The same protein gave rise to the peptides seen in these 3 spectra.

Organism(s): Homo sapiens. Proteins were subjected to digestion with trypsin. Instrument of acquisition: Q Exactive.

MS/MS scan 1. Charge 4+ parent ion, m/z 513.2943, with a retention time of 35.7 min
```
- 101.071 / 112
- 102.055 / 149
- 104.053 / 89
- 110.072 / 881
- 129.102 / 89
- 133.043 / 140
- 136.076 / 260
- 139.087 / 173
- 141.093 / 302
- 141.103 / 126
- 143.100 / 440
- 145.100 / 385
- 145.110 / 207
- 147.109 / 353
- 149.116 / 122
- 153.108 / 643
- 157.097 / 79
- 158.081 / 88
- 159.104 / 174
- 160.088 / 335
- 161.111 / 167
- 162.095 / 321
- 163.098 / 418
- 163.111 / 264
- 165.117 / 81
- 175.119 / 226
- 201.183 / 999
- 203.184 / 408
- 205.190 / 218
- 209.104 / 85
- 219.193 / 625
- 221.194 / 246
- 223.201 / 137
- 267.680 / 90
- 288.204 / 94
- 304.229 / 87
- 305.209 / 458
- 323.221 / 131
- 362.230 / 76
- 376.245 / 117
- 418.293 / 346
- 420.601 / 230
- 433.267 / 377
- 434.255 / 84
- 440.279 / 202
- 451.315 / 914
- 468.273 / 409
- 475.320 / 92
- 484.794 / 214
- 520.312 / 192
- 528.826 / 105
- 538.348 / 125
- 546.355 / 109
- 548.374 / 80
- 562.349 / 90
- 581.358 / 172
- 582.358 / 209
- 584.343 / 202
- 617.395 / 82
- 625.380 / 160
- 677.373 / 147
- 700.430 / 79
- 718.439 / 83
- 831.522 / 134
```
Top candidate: (itraq8)-QIATLHAQVADM(ox)K(itraq8) - 0.99
Fragment ions: 101.07 is Q immonium, 104.05 is M immonium, 110.07 is H immonium, 305.21 is tag ion, 433.27 is b_1, 451.32 is y_1, 484.79 is b_6^2, 520.31 is b_7^2, 546.36 is b_2, 584.34 is b_8^2, 617.40 is b_3, 700.43 is b_4-H2O, 718.44 is b_4, 831.52 is b_5

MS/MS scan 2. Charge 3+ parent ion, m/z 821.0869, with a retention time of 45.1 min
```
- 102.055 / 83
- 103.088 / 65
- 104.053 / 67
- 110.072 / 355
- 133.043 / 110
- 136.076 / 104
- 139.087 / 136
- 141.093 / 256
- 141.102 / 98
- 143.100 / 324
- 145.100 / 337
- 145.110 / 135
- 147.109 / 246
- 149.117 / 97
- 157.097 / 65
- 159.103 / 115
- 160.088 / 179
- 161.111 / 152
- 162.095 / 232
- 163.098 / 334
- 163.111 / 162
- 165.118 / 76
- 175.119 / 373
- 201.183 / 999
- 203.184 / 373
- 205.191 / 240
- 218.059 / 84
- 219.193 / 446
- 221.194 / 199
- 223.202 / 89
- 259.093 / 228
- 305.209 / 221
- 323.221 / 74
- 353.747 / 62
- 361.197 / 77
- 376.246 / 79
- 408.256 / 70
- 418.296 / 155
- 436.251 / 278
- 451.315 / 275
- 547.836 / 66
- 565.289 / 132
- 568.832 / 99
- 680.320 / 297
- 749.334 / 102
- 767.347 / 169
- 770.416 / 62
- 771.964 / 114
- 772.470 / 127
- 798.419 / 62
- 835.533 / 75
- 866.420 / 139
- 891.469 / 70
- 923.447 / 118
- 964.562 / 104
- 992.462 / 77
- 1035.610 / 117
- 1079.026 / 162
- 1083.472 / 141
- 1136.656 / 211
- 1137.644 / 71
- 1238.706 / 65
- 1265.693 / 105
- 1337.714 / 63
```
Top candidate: (itraq8)-MEDSVGC(cam)LETAEEVK(itraq8)R - 0.99
Fragment ions: 102.06 is E immonium, 104.05 is M immonium, 133.04 is C(cam) immonium, 175.12 is y_1, 353.75 is y_3^2, 408.26 is a_1, 436.25 is b_1, 565.29 is b_2, 568.83 is y_7^2, 680.32 is b_3, 749.33 is b_4-H2O, 767.35 is b_4, 798.42 is y_11^2, 835.53 is y_4, 866.42 is b_5, 891.47 is y_13^2, 923.45 is b_6, 964.56 is y_5, 1035.61 is y_6, 1083.47 is b_7, 1136.66 is y_7, 1265.69 is y_8

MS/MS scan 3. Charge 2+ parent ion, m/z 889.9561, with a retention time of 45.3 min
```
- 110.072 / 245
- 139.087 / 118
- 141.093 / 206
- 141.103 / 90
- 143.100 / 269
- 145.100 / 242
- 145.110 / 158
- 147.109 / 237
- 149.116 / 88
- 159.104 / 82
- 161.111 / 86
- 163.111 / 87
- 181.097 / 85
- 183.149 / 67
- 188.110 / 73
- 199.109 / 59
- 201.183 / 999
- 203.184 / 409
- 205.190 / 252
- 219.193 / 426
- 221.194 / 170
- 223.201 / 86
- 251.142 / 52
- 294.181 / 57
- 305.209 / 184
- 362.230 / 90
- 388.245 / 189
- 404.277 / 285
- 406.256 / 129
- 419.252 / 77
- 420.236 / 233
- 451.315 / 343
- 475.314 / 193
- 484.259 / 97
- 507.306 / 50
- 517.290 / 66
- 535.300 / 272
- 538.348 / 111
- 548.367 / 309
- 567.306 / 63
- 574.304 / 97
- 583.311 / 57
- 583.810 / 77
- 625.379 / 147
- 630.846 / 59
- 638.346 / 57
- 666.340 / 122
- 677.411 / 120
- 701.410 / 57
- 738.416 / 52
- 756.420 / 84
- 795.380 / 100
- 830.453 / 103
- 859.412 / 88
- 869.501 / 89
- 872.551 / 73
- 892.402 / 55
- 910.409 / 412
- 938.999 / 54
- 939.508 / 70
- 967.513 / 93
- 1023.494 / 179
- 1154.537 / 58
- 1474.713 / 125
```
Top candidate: (itraq8)-TEMEDLMSSK(itraq8) - 0.99
Fragment ions: 305.21 is tag ion, 406.26 is b_1, 451.32 is y_1, 484.26 is y_6-NH3^2, 507.31 is a_2, 517.29 is b_2-H2O, 535.30 is b_2, 538.35 is y_2, 625.38 is y_3, 638.35 is a_3, 666.34 is b_3, 738.42 is y_4-H2O, 756.42 is y_4, 795.38 is b_4, 869.50 is y_5, 892.40 is b_5-H2O, 910.41 is b_5, 1023.49 is b_6, 1154.54 is b_7

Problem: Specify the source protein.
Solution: Myosin-9 (MYH9, P35579).